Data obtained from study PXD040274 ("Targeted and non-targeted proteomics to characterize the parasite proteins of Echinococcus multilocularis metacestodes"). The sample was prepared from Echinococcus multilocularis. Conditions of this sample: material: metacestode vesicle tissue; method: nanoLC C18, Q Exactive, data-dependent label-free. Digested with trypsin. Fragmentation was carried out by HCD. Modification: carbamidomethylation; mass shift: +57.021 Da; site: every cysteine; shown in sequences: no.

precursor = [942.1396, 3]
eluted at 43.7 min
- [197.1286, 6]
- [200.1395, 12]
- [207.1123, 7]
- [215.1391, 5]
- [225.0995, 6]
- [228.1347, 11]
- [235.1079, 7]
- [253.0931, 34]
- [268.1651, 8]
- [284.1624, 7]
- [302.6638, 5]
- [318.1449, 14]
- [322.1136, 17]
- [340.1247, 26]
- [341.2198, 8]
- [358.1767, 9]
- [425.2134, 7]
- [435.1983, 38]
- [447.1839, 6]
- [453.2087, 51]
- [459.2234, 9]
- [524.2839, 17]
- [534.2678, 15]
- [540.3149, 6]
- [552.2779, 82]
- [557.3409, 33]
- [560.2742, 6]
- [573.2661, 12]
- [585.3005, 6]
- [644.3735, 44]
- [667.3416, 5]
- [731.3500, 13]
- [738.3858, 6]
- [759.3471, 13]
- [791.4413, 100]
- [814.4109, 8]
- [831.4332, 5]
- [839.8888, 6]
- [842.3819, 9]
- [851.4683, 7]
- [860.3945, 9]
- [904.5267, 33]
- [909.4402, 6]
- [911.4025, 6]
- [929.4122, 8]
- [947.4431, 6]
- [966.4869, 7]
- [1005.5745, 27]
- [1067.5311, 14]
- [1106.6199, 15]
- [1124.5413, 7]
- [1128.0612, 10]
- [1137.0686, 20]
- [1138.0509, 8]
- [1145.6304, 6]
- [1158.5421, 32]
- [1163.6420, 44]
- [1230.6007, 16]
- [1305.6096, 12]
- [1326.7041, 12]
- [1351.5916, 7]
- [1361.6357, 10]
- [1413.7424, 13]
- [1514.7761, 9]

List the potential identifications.
DHSLVPPYTGGWTSYGTTIFSPSVVR - near certain

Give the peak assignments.
int(VP) 197.1286
int(FS-CO) 207.1123
int(TI) 215.1391
a2+ 225.0995
int(FS) 235.1079
b2+ 253.0931
int(PSV) 284.1624
b3-H2O+ 322.1136
b3+ 340.1247
int(PPY) 358.1767
a4+ 425.2134
b4-H2O+ 435.1983
b4+ 453.2087
int(PPYT) 459.2234
a5+ 524.2839
y5-NH3+ 540.3149
b5+ 552.2779
y5+ 557.3409
int(PPYTGG) 573.2661
y6+ 644.3735
y7+ 791.4413
y8+ 904.5267
b8+ 909.4402
y9+ 1005.5745
y10+ 1106.6199
b11+ 1124.5413
y21-H2O++ 1128.0612
y21++ 1137.0686
y11-H2O+ 1145.6304
y11+ 1163.6420
y12+ 1326.7041
y13+ 1413.7424
y14+ 1514.7761